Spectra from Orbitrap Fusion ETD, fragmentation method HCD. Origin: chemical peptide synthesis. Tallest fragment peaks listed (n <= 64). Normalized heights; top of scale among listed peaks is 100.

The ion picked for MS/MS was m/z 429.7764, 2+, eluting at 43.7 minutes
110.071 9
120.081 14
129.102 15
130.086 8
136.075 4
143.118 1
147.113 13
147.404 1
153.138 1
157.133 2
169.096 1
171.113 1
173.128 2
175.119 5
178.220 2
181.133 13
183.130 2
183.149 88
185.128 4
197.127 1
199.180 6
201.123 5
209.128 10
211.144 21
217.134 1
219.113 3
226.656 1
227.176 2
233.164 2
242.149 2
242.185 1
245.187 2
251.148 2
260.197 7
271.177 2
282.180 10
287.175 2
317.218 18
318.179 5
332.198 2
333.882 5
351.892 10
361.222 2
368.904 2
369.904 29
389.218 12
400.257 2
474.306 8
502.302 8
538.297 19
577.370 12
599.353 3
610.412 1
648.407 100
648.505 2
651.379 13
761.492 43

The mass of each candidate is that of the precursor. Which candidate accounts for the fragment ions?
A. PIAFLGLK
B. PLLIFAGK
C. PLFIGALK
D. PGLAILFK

The answer is PIAFLGLK, option A.

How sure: 99%
Fragment ions: 120.081 = immonium F | 129.102 = y1-H2O | 130.086 = y1-NH3 | 143.118 = int. LG-CO | 147.113 = y1 | 157.133 = int. IA-CO | 171.113 = int. LG | 183.149 = a2 | 185.128 = int. IA | 211.144 = b2 | 219.113 = int. AF | 242.185 = y2-H2O | 260.197 = y2 | 282.180 = b3 | 317.218 = y3 | 318.179 = int. FLG | 332.198 = int. IAF | 389.218 = int. AFLG | 577.370 = y5 | 599.353 = b6 | 648.407 = y6 | 761.492 = y7